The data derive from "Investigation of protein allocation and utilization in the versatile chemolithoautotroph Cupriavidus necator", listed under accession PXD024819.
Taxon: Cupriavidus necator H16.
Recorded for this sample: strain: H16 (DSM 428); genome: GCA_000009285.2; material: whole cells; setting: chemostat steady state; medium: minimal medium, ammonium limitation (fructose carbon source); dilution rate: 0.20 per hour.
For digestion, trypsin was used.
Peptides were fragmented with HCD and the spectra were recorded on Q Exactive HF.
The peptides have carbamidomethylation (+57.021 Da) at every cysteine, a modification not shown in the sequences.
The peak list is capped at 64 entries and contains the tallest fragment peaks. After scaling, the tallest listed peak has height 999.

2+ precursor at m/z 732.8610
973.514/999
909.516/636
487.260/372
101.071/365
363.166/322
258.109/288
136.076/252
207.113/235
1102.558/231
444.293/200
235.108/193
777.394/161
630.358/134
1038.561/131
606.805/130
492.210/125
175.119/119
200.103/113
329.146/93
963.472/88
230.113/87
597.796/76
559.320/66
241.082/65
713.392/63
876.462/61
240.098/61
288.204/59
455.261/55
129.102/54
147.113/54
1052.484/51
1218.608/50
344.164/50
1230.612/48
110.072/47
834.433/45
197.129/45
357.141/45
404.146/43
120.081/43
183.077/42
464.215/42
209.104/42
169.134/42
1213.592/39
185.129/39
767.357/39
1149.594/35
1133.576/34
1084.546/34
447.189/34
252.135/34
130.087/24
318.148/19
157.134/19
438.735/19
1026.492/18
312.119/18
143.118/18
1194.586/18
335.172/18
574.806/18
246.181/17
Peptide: YAQEPVM(ox)ADGVLR (99%)
Matched intensity: 84%; Bond coverage: 10 of 12; Protein match: Phosphogluconate dehydratase (edd1, Q0KCF2); Residues: 385-397; Stretches of unproven order: Y1-A2, G10-V11
Peaks accounted for:
973.514/999 (y9)
909.516/636 (y9-CH4SO)
487.260/372 (y9 2+)
101.071/365 (imm Q)
363.166/322 (b3)
258.109/288 (internal-QE)
136.076/252 (imm Y)
207.113/235 (a2)
1102.558/231 (y10)
444.293/200 (y4)
235.108/193 (b2)
777.394/161 (y7)
630.358/134 (y6)
1038.561/131 (y10-CH4SO)
606.805/130 (y11-H2O 2+)
492.210/125 (b4)
175.119/119 (y1)
200.103/113 (internal-AQ)
329.146/93 (internal-AQE)
963.472/88 (unassigned)
230.113/87 (internal-QE-CO)
597.796/76 (unassigned)
559.320/66 (y5)
241.082/65 (unassigned)
713.392/63 (y7-CH4SO)
876.462/61 (y8)
240.098/61 (internal-QE-H2O)
288.204/59 (y2)
455.261/55 (y9-CH4SO 2+)
129.102/54 (unassigned)
147.113/54 (unassigned)
1052.484/51 (unassigned)
1218.608/50 (unassigned)
344.164/50 (internal-PVM(ox))
1230.612/48 (y11)
110.072/47 (unassigned)
834.433/45 (unassigned)
197.129/45 (internal-PV)
357.141/45 (unassigned)
404.146/43 (unassigned)
120.081/43 (unassigned)
183.077/42 (unassigned)
464.215/42 (a4)
209.104/42 (unassigned)
169.134/42 (internal-PV-CO)
1213.592/39 (y11-NH3)
185.129/39 (unassigned)
767.357/39 (unassigned)
1149.594/35 (unassigned)
1133.576/34 (unassigned)
1084.546/34 (y10-H2O)
447.189/34 (unassigned)
252.135/34 (unassigned)
130.087/24 (unassigned)
318.148/19 (internal-VM(ox)A)
157.134/19 (unassigned)
438.735/19 (y8 2+)
1026.492/18 (unassigned)
312.119/18 (unassigned)
143.118/18 (unassigned)
1194.586/18 (unassigned)
335.172/18 (a3)
574.806/18 (unassigned)
246.181/17 (unassigned)